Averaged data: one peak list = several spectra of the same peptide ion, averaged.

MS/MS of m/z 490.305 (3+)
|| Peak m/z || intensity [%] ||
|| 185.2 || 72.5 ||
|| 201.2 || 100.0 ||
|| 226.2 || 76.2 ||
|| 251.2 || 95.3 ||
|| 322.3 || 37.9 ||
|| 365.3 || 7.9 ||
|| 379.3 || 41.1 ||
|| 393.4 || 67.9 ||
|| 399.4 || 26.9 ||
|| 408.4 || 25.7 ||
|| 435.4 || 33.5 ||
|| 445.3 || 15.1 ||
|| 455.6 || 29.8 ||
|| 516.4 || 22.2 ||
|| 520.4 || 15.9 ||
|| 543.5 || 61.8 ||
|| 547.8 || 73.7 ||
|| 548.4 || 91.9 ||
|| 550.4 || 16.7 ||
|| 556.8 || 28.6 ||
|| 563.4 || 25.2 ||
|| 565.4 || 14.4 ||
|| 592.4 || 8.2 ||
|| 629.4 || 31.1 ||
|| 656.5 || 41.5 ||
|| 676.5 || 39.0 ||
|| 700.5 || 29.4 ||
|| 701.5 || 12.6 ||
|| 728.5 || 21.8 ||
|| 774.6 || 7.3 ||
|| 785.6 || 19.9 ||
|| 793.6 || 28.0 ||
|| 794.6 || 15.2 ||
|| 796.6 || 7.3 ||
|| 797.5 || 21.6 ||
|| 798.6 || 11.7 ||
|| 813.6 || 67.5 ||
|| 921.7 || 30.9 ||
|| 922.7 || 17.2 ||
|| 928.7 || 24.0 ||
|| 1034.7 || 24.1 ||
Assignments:
mz,ion
543.5,y5
656.5,y6 +L
793.6,y7 +H
921.7,y8 +Q
1034.7,y9 +L
185.2,b2 +LA
435.4,b4 +IH
548.4,b5 +L
676.5,b6 +Q
813.6,b7 +H
556.8,b10(2+) +LVS
226.2,y2-H2O
796.6,b7-NH3
520.4,a5
794.6,y7 iso1
922.7,y8 iso1
Candidate sequences:
  LAIHLQHLVSLPK: 0.99
PTMs: none
Formula: C69H117N19O16
Order not fixed by the main ion series: L1-A2, I3-H4, V9-S10, L11-K13

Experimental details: In terms of species, the sample is from Zea mays. Fragmentation technique: HCD. Fragment masses are of low resolution, good to about 0.5 m/z.